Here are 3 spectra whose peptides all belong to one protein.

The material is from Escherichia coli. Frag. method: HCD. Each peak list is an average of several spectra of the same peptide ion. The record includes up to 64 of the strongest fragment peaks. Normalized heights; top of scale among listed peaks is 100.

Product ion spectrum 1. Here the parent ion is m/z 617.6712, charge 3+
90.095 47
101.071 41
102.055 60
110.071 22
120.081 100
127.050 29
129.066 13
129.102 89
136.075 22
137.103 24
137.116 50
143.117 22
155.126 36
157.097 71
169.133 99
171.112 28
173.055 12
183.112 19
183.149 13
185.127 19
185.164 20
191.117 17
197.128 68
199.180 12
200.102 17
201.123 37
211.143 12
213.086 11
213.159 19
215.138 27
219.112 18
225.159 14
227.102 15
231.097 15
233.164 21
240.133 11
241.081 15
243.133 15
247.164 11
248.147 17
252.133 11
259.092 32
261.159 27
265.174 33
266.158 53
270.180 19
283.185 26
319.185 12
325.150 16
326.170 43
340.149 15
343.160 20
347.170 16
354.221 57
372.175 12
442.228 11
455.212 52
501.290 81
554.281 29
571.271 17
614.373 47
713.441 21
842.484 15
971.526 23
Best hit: GDLGVEIPVEEVIFAQK[Label:13C(6)15N(2)]
Conf.: confident, 99%
Alternatives: -
Ion assignments:
mz,ion
101.071,imm. Q
102.055,imm. E
120.081,imm. F
137.116,y_1-H2O
155.126,y_1
173.055,b_2
265.174,y_2-H2O
266.158,y_2-NH3
270.180,int LGV
283.185,y_2
325.150,b_4-H2O
326.170,int PVE
343.160,b_4
347.170,int FAQ
354.221,y_3
442.228,b_5
455.212,int PVEE
501.290,y_4
554.281,int PVEEV
571.271,b_6
614.373,y_5
713.441,y_6
842.484,y_7
971.526,y_8

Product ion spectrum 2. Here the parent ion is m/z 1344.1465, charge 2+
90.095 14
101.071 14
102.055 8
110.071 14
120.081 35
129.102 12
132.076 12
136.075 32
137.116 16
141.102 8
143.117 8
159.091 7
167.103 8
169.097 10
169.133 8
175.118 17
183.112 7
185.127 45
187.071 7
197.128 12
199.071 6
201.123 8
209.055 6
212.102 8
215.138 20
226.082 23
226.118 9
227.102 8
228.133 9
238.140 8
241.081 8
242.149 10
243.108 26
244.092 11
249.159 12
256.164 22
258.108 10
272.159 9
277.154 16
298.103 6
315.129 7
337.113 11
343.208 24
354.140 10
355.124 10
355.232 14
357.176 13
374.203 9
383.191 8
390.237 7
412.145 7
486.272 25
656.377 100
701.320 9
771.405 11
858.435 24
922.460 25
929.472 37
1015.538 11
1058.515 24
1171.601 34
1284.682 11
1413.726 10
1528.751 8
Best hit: IENQEGLNNFDEILEASDGIMVAR[Label:13C(6)15N(4)]
Conf.: confident, 99%
Alternatives: -
Ion assignments:
mz,ion
101.071,imm. Q
102.055,imm. E
120.081,imm. F
185.127,y_1
187.071,int EG
215.138,a_2
226.082,int EN-H2O
228.133,int LN
243.108,int NQ
244.092,int EN
256.164,y_2
258.108,int QE
315.129,int QEG
355.232,y_3
357.176,b_3
486.272,y_4
656.377,y_6
771.405,y_7
858.435,y_8
929.472,y_9
1058.515,y_10
1171.601,y_11
1284.682,y_12
1413.726,y_13
1528.751,y_14

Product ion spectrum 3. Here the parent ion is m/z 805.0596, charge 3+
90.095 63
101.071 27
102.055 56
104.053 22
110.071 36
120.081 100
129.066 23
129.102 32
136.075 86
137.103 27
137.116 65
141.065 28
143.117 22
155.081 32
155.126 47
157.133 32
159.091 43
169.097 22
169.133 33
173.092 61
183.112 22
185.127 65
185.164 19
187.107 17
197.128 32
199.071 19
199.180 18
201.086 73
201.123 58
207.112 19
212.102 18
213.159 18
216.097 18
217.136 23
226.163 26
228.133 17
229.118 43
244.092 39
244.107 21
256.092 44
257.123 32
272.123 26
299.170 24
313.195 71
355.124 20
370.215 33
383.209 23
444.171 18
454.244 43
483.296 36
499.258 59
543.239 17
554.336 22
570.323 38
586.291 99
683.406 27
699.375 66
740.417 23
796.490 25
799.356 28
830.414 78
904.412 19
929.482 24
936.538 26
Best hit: AEAGDVANAILDGTDAVMLSGESAK[Label:13C(6)15N(2)]
Conf.: confident, 99%
Alternatives: -
Ion assignments:
mz,ion
102.055,imm. E
104.053,imm. M
137.116,y_1-H2O
155.126,y_1
173.092,a_2
201.086,b_2
226.163,y_2
244.092,int AGD
257.123,int ANA
272.123,b_3
299.170,int NAI
313.195,y_3
444.171,b_5
499.258,y_5
543.239,b_6
586.291,y_6
699.375,y_7
799.356,b_9
830.414,y_8
929.482,y_9

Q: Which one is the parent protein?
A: Pyruvate kinase I (pykF, P0AD61).

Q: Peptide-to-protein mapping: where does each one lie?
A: IENQEGLNNFDEILEASDGIMVAR (221-244), GDLGVEIPVEEVIFAQK (245-261), AEAGDVANAILDGTDAVMLSGESAK (293-317).

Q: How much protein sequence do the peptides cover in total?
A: 66 of its 470 residues (14%).